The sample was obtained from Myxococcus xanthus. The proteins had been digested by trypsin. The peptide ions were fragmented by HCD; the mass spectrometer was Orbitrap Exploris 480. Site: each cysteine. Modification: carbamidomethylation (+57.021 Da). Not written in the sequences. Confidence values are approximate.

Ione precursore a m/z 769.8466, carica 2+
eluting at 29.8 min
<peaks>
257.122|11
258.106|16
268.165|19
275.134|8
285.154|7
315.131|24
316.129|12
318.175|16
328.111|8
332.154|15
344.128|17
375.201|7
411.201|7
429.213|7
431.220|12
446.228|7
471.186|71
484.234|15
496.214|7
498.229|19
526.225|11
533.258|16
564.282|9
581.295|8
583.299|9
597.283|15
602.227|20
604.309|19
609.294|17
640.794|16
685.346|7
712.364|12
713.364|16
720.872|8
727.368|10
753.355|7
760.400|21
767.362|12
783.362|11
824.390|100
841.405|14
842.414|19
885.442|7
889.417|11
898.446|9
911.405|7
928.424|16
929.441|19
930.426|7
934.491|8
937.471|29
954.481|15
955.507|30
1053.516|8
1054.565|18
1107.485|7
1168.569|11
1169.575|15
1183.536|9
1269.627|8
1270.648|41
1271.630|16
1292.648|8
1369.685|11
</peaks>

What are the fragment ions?
318.175 y4+, 446.228 y5+, 533.258 y6+, 604.309 y7+, 767.362 y8+, 824.390 y9+, 937.471 y10+, 1183.536 y12+, 640.794 y13++, 471.186 b4+, 602.227 b5+, 429.213 y5-NH3+, 344.128 PDM internal

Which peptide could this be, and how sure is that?
[-17.0265]-QFPDMIGYASQGGGK - fairly high

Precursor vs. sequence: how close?
m/z calculated: 769.8508. Resulting error: -5.5 ppm.

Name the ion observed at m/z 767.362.
m/z 767.362 is labelled y8+, which refers to the last 8 residues (YASQGGGK), charge 1+.